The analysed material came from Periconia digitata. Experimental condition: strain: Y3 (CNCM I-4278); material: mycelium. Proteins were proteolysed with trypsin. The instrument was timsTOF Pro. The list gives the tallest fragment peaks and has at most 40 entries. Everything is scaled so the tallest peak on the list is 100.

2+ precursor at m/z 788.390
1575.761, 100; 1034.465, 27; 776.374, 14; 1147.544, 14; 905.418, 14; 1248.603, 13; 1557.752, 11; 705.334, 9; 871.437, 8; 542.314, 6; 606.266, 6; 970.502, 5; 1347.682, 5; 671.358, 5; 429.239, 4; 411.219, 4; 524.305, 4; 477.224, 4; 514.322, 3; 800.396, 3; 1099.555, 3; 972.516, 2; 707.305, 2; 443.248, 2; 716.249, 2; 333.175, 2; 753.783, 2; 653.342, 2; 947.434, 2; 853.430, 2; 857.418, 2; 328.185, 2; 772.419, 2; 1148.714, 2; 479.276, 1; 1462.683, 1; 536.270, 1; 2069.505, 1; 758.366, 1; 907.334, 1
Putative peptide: IDVTLEEAVEGSGEK
Match probability: 0.99
Explained intensity: 89%
Cleavages seen: 11 of 14
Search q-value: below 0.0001
Species: Periconia digitata
Order not fixed by the main ion series: G11-S12, G13-K15
Explained peaks:
1575.761, 100 p+; 1034.465, 27 y(10)+; 776.374, 14 y(8)+; 1147.544, 14 y(11)+; 905.418, 14 y(9)+; 1248.603, 13 y(12)+; 1557.752, 11 n/a; 705.334, 9 y(7)+; 871.437, 8 b(8)+; 542.314, 6 b(5)+; 606.266, 6 y(6)+; 970.502, 5 b(9)+; 1347.682, 5 y(13)+; 671.358, 5 b(6)+; 429.239, 4 b(4)+; 411.219, 4 b(4)-H2O+; 524.305, 4 b(5)-H2O+; 477.224, 4 y(5)+; 514.322, 3 a(5)+; 800.396, 3 b(7)+; 1099.555, 3 b(10)+; 972.516, 2 n/a; 707.305, 2 n/a; 443.248, 2 VTLE internal; 716.249, 2 n/a; 333.175, 2 y(3)+; 753.783, 2 n/a; 653.342, 2 b(6)-H2O+; 947.434, 2 n/a; 853.430, 2 b(8)-H2O+; 857.418, 2 n/a; 328.185, 2 b(3)+; 772.419, 2 n/a; 1148.714, 2 n/a; 479.276, 1 n/a; 1462.683, 1 y(14)+; 536.270, 1 n/a; 2069.505, 1 n/a; 758.366, 1 y(8)-H2O+; 907.334, 1 n/a